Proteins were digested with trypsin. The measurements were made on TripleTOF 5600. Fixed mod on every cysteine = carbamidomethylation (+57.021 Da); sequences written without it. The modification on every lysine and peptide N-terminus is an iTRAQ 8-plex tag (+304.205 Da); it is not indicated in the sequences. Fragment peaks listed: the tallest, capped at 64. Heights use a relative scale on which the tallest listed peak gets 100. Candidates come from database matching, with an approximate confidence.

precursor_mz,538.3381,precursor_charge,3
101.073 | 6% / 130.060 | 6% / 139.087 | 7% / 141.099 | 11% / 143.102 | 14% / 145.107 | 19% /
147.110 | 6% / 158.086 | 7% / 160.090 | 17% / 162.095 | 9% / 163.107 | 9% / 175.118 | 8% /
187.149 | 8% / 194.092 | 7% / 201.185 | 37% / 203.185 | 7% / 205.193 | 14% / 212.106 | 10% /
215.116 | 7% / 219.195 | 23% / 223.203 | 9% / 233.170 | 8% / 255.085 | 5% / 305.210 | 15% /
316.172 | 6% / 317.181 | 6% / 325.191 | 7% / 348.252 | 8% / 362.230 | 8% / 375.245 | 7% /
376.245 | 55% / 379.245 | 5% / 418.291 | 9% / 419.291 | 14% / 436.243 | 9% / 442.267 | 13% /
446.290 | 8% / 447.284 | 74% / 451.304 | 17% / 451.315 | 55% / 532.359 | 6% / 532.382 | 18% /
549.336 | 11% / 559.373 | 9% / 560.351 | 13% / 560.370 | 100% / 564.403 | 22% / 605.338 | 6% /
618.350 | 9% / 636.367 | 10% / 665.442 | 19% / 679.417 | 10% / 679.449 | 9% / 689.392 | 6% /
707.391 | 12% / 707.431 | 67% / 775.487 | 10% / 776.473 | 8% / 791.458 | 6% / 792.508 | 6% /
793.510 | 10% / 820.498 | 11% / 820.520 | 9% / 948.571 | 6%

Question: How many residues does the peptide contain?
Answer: It contains 9 residues.

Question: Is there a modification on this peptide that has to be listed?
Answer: None.

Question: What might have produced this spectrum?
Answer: AALFLQTLK
Posterior probability: 0.90
Could also be: none

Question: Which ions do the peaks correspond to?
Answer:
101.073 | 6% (unassigned) / 130.060 | 6% (unassigned) / 139.087 | 7% (unassigned) / 141.099 | 11% (unassigned) / 143.102 | 14% (unassigned) / 145.107 | 19% (unassigned) /
147.110 | 6% (unassigned) / 158.086 | 7% (unassigned) / 160.090 | 17% (unassigned) / 162.095 | 9% (unassigned) / 163.107 | 9% (unassigned) / 175.118 | 8% (unassigned) /
187.149 | 8% (unassigned) / 194.092 | 7% (unassigned) / 201.185 | 37% (unassigned) / 203.185 | 7% (unassigned) / 205.193 | 14% (unassigned) / 212.106 | 10% (unassigned) /
215.116 | 7% (unassigned) / 219.195 | 23% (unassigned) / 223.203 | 9% (unassigned) / 233.170 | 8% (unassigned) / 255.085 | 5% (unassigned) / 305.210 | 15% (cleaved tag) /
316.172 | 6% (unassigned) / 317.181 | 6% (unassigned) / 325.191 | 7% (unassigned) / 348.252 | 8% (a1) / 362.230 | 8% (unassigned) / 375.245 | 7% (unassigned) /
376.245 | 55% (b1) / 379.245 | 5% (unassigned) / 418.291 | 9% (unassigned) / 419.291 | 14% (a2) / 436.243 | 9% (unassigned) / 442.267 | 13% (unassigned) /
446.290 | 8% (unassigned) / 447.284 | 74% (b2) / 451.304 | 17% (unassigned) / 451.315 | 55% (y1) / 532.359 | 6% (unassigned) / 532.382 | 18% (a3) /
549.336 | 11% (unassigned) / 559.373 | 9% (unassigned) / 560.351 | 13% (unassigned) / 560.370 | 100% (b3) / 564.403 | 22% (y2) / 605.338 | 6% (unassigned) /
618.350 | 9% (unassigned) / 636.367 | 10% (unassigned) / 665.442 | 19% (y3) / 679.417 | 10% (unassigned) / 679.449 | 9% (unassigned) / 689.392 | 6% (unassigned) /
707.391 | 12% (unassigned) / 707.431 | 67% (b4) / 775.487 | 10% (y4-H2O) / 776.473 | 8% (y4-NH3) / 791.458 | 6% (unassigned) / 792.508 | 6% (unassigned) /
793.510 | 10% (y4) / 820.498 | 11% (unassigned) / 820.520 | 9% (b5) / 948.571 | 6% (b6)

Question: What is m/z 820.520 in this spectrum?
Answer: The m/z 820.520 peak is b5, meaning the first 5 residues (AALFL), charge 1+.

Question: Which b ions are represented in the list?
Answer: b1, b2, b3, b4, b5 and b6.

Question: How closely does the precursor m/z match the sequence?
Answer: Compared with the calculated m/z (538.3464), the error amounts to -15.4 ppm.